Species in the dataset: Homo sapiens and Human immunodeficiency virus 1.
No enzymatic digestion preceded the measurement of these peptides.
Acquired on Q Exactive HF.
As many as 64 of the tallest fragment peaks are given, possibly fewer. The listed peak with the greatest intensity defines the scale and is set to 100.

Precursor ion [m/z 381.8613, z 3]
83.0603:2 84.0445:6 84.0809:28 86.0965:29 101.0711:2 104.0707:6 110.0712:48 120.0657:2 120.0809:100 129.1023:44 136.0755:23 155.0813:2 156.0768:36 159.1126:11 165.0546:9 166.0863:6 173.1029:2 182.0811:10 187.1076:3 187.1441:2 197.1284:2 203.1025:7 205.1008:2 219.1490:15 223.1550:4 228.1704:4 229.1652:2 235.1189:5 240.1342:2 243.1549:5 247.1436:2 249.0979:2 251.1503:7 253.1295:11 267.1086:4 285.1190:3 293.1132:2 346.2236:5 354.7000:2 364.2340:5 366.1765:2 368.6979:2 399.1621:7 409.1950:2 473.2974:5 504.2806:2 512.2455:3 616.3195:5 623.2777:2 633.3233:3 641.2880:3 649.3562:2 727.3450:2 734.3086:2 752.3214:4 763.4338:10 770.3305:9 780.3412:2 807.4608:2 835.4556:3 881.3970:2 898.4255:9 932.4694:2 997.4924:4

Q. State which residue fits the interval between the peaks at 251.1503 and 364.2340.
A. The separation is 113.0837, consistent with leucine or isoleucine (L/I) at residue mass 113.0841.

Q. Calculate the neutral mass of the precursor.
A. The neutral mass is 1142.562 Da, from (m/z − 1.00728) × 3.

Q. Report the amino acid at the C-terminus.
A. H, that is, histidine.

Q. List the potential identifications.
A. HIIHDFQPH [secure, 99%]

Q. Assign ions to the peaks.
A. 120.0809 = F immonium; 110.0712 = H immonium; 156.0768 = y1; 86.0965 = L/I immonium; 253.1295 = y2; 251.1503 = b2; 84.0445 = Q-NH3 immonium; 346.2236 = b3-H2O; 616.3195 = b5; 364.2340 = b3; 235.1189 = y2-H2O; 223.1550 = a2; 780.3412 = y6; 101.0711 = Q immonium; 366.1765 = IHD internal

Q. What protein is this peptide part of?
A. Methionine adenosyltransferase 2 subunit beta (MAT2B, Q9NZL9, Homo sapiens), residues 80 to 88.

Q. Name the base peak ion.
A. m/z 120.0809 is assigned as F immonium, that is, the immonium ion of phenylalanine.

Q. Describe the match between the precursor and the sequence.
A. Calculated m/z 381.8613 implies an error of 0.0 ppm.

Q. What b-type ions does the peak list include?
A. b2, b3 and b5.